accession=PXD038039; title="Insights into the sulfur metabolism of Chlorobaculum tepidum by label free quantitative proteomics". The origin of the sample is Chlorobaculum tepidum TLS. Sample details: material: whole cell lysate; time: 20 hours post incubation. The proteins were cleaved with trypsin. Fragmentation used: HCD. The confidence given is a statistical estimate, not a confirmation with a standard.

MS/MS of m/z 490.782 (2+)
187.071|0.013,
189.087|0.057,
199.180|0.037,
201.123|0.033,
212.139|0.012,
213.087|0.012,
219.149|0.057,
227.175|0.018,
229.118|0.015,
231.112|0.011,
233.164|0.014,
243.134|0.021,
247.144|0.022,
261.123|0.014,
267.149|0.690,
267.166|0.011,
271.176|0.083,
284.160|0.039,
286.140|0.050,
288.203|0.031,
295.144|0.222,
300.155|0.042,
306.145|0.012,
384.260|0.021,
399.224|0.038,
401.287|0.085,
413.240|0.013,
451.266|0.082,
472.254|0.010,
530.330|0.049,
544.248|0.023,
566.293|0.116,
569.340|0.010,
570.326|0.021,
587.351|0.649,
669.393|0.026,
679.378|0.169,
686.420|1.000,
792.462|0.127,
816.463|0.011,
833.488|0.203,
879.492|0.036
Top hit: FFVGEIIR
Match confidence: 0.99
Other candidates: none in contention
Mods: none
Elemental formula: C48H73N11O11
Calculated monoisotopic mass: 979.5491 Da
Explained intensity: 81%
Bond coverage: 6 of 7
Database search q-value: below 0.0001
From protein: GTPase Era (era, Q8KFN3)
Protein positions: 196-203
Organism: Chlorobaculum tepidum
Precursor neutral mass: 979.549 Da
Peaks accounted for: 288.203 -> y2, 401.287 -> y3, 530.330 -> y4, 587.351 -> y5, 686.420 -> y6, 833.488 -> y7, 295.144 -> b2, 271.176 -> y2-NH3, 384.260 -> y3-NH3, 569.340 -> y5-H2O, 570.326 -> y5-NH3, 669.393 -> y6-NH3, 816.463 -> y7-NH3, 267.149 -> a2, 187.071 -> internal GE, 199.180 -> internal II-CO, 219.149 -> internal FV-CO, 227.175 -> internal II, 243.134 -> internal EI, 247.144 -> internal FV, 286.140 -> internal VGE, 300.155 -> internal GEI, 399.224 -> internal VGEI, 413.240 -> internal GEII